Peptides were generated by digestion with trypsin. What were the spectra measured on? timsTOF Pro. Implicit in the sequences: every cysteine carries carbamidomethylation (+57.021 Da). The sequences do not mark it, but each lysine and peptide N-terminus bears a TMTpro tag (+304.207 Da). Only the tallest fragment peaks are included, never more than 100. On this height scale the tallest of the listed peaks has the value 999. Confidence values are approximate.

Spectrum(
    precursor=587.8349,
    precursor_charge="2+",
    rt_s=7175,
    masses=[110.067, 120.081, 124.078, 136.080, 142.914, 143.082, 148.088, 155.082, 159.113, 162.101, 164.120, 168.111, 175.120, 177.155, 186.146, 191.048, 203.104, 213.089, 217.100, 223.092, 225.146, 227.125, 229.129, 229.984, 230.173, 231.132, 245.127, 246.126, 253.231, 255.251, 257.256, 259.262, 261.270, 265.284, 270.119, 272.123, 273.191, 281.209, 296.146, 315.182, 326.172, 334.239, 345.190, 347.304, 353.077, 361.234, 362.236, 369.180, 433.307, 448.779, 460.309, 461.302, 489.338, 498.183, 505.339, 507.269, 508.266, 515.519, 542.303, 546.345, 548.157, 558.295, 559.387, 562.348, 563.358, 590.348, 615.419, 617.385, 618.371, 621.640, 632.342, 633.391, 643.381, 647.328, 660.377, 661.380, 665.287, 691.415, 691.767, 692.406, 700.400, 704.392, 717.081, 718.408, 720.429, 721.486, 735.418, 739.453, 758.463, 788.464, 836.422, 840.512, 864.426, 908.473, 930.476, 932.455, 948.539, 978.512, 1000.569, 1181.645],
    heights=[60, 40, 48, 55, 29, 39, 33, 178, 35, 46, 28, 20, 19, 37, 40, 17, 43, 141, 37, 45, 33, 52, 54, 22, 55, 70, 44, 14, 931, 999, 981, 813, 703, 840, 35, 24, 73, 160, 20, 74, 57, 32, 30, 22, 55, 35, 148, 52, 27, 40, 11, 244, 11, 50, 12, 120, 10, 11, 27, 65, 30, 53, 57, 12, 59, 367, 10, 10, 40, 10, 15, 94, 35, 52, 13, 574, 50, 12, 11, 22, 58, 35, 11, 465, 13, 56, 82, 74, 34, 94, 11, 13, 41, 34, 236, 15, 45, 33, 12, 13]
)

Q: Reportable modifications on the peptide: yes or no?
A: No, none.

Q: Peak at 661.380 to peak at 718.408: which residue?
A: The gap is 57.028, which matches glycine (G), residue mass 57.021.

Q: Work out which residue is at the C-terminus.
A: It is leucine or isoleucine (L/I).

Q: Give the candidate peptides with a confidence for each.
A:
1. GVEAGPDLL, highly likely, 95%

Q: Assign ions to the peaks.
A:
- internal-PDL, 326.17
- a1+, 334.24
- b1+, 362.24
- a2+, 433.31
- b2+, 461.30
- a3+, 562.35
- b3+, 590.35
- a4+, 633.39
- b4-H2O+, 643.38
- b4+, 661.38
- b5-H2O+, 700.40
- b5+, 718.41
- b7+, 930.48

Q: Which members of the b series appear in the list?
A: b1, b2, b3, b4, b5 and b7.

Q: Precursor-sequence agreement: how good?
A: By calculation the m/z is 587.8356, which means an error of -1.1 ppm.

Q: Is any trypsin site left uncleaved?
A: Zero missed sites.

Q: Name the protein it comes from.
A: Heterogeneous nuclear ribonucleoprotein Q (H671_4g13231, A0A061I130), residues 559 to 567.